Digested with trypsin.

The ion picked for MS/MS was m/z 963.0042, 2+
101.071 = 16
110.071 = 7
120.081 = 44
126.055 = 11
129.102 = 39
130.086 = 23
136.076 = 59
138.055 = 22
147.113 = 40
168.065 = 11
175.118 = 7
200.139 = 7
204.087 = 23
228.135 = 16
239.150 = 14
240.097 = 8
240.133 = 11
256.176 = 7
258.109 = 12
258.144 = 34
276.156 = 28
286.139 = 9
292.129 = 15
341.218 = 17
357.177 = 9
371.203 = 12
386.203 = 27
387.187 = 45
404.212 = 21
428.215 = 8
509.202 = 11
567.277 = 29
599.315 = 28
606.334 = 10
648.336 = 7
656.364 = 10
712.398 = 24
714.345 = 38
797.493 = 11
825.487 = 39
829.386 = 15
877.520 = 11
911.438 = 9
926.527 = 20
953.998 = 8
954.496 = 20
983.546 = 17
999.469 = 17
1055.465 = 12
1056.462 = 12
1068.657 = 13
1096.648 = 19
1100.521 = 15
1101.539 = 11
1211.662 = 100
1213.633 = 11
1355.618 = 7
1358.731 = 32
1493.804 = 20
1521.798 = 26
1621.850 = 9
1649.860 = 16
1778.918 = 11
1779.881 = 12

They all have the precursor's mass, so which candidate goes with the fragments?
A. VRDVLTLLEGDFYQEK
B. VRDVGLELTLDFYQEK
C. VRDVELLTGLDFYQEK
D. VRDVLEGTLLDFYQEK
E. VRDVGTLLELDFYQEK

The peptide is VRDVELLTGLDFYQEK (C).

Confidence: 0.99
Explained peaks: y1 at 147.113 | y2 at 276.156 | y3 at 404.212 | y4 at 567.277 | y5 at 714.345 | y6 at 829.386 | y8 at 999.469 | y9 at 1100.521 | b2 at 256.176 | b3 at 371.203 | b5 at 599.315 | b6 at 712.398 | b7 at 825.487 | b8 at 926.527 | b9 at 983.546 | b10 at 1096.648 | b11 at 1211.662 | b11^2 at 606.334 | b12 at 1358.731 | b13 at 1521.798 | b14 at 1649.860 | b15 at 1778.918 | y1-H2O at 129.102 | y1-NH3 at 130.086 | y2-H2O at 258.144 | y3-H2O at 386.203 | y3-NH3 at 387.187 | b2-NH3 at 239.150 | a13 at 1493.804 | a14 at 1621.850 | precursor-H2O^2 at 953.998 | precursor-NH3^2 at 954.496 | QE-H2O internal at 240.097 | QE internal at 258.109 | GLD internal at 286.139 | YQ internal at 292.129 | imm Q at 101.071 | imm F at 120.081 | imm Y at 136.076